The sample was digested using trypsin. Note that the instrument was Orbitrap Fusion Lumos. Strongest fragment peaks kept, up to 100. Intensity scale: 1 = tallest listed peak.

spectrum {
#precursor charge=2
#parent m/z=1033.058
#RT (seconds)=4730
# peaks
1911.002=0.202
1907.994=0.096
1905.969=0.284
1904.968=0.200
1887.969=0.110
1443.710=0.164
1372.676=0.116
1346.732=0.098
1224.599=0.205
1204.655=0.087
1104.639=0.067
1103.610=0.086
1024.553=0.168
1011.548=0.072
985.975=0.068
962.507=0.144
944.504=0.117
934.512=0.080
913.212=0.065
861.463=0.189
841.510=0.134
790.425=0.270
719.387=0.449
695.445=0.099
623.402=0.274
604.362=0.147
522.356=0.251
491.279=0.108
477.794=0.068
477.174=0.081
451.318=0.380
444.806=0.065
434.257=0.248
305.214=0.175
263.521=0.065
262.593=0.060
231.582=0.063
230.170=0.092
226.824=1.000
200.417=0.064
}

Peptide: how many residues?
14 amino acid residues.

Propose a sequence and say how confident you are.
[+304.2071]-EGIDAATFDFATAK[+304.2071] (high)

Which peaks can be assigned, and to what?
305.214 [cleaved tag] | 434.257 [b1] | 451.318 [y1] | 491.279 [b2] | 522.356 [y2] | 604.362 [b3] | 623.402 [y3] | 719.387 [b4] | 790.425 [b5] | 841.510 [y5] | 861.463 [b6] | 934.512 [a7] | 944.504 [b7-18] | 962.507 [b7] | 1024.553 [precursor-17^2] | 1103.610 [y7] | 1204.655 [y8] | 1224.599 [b9] | 1346.732 [y10]

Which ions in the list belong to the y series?
y1, y2, y3, y5, y7, y8 and y10.